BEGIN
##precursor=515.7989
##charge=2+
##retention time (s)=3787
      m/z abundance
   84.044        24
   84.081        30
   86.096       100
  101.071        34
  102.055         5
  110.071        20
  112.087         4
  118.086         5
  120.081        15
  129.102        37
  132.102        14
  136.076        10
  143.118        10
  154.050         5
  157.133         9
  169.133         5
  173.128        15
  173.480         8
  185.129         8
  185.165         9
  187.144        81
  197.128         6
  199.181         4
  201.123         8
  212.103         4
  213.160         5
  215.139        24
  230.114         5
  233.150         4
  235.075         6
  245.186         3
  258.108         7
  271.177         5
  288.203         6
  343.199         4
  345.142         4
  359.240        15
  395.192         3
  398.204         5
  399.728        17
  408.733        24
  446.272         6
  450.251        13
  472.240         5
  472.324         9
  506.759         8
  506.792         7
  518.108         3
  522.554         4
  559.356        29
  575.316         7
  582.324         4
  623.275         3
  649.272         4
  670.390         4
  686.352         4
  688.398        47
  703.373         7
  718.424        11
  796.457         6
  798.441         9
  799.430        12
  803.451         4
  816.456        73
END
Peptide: TLQESLARL
Assignment confidence: firm, 99%
Monoisotopic mass: 1029.5819 Da; Backbone bonds with an ion: 7 of 8; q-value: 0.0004; Source protein: Fanconi anemia group F protein (FANCF, Q9NPI8); Location: 128-136; Neutral mass: 1029.583 Da
Peak assignments: imm(E-H2O) (84.04) | imm(L/I) (86.10) | imm(Q) (101.07) | imm(E) (102.06) | imm(R-NH3) (112.09) | y1 (132.10) | int LA-CO (157.13) | int SL-CO (173.13) | int LA (185.13) | a2 (187.14) | b2-H2O (197.13) | int SL (201.12) | b2 (215.14) | int QE-CO (230.11) | int QE (258.11) | y2-NH3 (271.18) | y2 (288.20) | b3 (343.20) | int QES (345.14) | y3 (359.24) | y7-H2O^2+ (399.73) | y7^2+ (408.73) | b8^2+ (450.25) | b4 (472.24) | y4 (472.32) | parent-H2O^2+ (506.79) | y5 (559.36) | y6-H2O (670.39) | y6 (688.40) | y7-H2O (798.44) | y7-NH3 (799.43) | y7 (816.46)

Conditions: The sample is from Homo sapiens. Conditions of this sample: run type: fraction series; strain: SK-N-MC expressing HLA-A*02:01; material: cells; health: Ewing sarcoma; treatment: interferon gamma; dose: 100 IU/mL; time: 24 h; extract: HLA class I peptides (bb7.2 immunoprecipitation); fraction: 3. The peptides were analyzed without enzymatic digestion. Tandem mass spectra were obtained on Orbitrap Fusion by means of HCD fragmentation.